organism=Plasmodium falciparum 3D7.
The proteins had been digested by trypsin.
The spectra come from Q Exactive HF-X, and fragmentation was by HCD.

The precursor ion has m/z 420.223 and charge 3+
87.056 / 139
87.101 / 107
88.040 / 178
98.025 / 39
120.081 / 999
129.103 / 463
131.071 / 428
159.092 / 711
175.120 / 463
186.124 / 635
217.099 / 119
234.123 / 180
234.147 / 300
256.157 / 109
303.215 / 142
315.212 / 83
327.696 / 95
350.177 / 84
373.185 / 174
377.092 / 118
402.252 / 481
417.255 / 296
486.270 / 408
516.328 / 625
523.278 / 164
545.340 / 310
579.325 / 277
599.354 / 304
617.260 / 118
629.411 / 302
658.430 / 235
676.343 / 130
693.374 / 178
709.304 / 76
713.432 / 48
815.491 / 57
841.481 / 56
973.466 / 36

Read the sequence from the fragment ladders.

Neutral precursor mass: 1257.647 Da, from m/z 420.223 at charge 3+.

For the y series, read from the C-terminus and start from water plus a proton (19.018):
y1 175.120: +156.102 = R
y2 303.215: +128.095 = K
y3 417.255: +114.040 = N
y4 516.328: +99.073 = V
y5 629.411: +113.083 = L/I
y6 815.491: +186.080 = W
Remaining mass between the last y ion and MH+: 443.16 = an open gap

Together the steps give [443.16 Da]WLVNKR, with each open stretch written as its mass. Read L as L or I.

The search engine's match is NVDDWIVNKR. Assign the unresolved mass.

443.16: NVDD, 443.165 by calculation
Its calculated mass is 1257.647 Da, and the precursor gives 1257.647.

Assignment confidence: 0.99
Marked peaks:
ion	m/z
imm W	159.092
a2	186.124
y4	516.328
y1	175.120
y5	629.411
y3	417.255
imm D	88.040
y8^2+	523.278
y2	303.215
a1	87.056
y5^2+	315.212
y6	815.491